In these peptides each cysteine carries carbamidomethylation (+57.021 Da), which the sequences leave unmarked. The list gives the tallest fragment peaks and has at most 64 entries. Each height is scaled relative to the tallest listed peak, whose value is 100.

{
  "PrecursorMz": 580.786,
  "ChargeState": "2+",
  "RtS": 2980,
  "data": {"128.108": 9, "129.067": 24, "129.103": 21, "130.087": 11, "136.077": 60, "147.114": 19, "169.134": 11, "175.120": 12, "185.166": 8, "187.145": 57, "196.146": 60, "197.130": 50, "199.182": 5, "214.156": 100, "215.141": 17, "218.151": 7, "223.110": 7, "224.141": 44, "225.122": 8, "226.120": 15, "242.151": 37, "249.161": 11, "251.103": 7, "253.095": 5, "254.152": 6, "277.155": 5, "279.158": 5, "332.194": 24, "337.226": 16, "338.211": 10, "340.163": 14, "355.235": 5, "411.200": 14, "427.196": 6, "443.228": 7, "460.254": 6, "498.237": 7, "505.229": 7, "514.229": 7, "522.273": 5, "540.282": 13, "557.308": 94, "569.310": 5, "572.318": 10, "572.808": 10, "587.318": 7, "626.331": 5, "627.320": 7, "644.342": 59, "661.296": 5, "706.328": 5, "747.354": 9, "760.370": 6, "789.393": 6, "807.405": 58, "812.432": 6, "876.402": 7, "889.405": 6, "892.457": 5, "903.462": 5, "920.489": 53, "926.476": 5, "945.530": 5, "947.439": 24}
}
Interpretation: GTIEFVHDDK
Reliability: 0.90
Modifications: none
Molecular formula: C51H77N13O18
Monoisotopic mass: 1159.5510 Da
Stretches of unproven order: G1-I3, F5-V6, H7-D9
Peak identities: y1 = 147.114 | y4 = 514.229 | y6 = 760.370 | y7 = 889.405 | y1-H2O = 129.103 | y1-NH3 = 130.087 | b3-H2O = 254.152

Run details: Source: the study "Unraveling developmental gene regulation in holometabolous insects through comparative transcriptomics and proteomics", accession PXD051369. This sample is of Bombyx mori origin. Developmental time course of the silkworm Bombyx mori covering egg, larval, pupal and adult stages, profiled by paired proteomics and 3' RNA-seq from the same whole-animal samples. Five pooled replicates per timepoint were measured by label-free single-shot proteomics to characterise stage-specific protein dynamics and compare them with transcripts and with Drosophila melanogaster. The sample: material: whole animal; time: egg, freshly laid (white); stage: egg. Digestion: trypsin. The mass spectrometer used was Orbitrap Exploris 480, with HCD as the fragmentation method.